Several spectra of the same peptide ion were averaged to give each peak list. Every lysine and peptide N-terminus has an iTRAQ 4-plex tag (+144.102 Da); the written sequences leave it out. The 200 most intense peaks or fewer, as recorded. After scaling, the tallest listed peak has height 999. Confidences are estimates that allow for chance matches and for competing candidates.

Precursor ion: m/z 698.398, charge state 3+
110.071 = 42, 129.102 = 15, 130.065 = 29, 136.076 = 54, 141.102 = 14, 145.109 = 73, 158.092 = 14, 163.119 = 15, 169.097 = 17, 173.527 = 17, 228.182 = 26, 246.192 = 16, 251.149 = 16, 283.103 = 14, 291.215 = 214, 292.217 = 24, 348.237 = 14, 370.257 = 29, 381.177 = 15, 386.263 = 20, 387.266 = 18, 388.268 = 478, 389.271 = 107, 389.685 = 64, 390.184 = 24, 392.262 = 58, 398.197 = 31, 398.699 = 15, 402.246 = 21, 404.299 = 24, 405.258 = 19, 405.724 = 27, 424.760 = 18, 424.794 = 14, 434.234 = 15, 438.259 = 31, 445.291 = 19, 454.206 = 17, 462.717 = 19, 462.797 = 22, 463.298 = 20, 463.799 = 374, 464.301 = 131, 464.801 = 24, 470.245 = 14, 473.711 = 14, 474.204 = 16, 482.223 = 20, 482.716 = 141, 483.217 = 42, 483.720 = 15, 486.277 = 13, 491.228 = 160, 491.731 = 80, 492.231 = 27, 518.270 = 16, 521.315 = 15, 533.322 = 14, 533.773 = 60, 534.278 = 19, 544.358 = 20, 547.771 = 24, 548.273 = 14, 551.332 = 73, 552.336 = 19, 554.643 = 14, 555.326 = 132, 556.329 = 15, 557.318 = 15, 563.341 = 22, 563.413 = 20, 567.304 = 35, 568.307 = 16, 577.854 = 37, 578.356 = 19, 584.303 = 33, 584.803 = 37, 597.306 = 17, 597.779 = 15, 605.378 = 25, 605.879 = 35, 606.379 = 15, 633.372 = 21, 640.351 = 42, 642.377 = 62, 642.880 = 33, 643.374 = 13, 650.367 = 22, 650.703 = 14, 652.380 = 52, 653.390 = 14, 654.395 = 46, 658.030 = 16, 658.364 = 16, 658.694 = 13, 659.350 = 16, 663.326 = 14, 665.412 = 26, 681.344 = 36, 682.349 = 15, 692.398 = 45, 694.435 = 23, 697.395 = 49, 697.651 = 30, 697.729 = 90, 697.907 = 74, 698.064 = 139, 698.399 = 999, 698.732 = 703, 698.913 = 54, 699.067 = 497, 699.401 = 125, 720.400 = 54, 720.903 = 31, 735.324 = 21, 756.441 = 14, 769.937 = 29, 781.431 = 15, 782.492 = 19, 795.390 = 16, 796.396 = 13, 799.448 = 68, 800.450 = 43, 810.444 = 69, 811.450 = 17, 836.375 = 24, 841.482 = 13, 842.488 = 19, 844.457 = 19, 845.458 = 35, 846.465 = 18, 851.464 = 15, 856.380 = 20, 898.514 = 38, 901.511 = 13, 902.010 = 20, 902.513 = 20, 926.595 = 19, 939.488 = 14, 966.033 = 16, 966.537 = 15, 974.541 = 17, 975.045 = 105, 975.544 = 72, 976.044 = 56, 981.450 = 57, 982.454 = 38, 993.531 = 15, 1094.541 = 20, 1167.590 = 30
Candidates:
#1 FMKDELDKVYTK, firm
Mods: only the fixed ones | Monoisotopic mass: 2092.1726 Da | Bond coverage: 9 of 11
Ion assignments: [(136.076, "Y immonium"), (145.109, "intact tag"), (291.215, "y1"), (292.217, "y1 13C"), (392.262, "y2"), (405.724, "b4++"), (463.799, "y5++"), (464.301, "y5++ 13C"), (464.801, "y5++ 13C2"), (470.245, "b5++"), (518.270, "b6-NH3++"), (521.315, "y6++"), (555.326, "y3"), (556.329, "y3 13C"), (577.854, "y7++"), (578.356, "y7++ 13C"), (584.303, "b7++"), (584.803, "b7++ 13C"), (633.372, "y8-H2O++"), (642.377, "y8++"), (642.880, "y8++ 13C"), (643.374, "y8++ 13C2"), (650.367, "internal DKVY"), (654.395, "y4"), (692.398, "precursor-H2O+++"), (698.399, "precursor+++"), (698.732, "precursor+++ 13C"), (699.067, "precursor+++ 13C2"), (699.401, "precursor+++ 13C3"), (720.400, "b8++"), (720.903, "b8++ 13C"), (769.937, "b9++"), (810.444, "b4"), (811.450, "b4 13C"), (851.464, "b10++"), (901.511, "y11++"), (902.010, "y11++ 13C"), (902.513, "y11++ 13C2"), (926.595, "y5"), (939.488, "b5"), (1167.590, "b7")]

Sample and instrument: The sample is from Plasmodium falciparum. Fragmentation by HCD.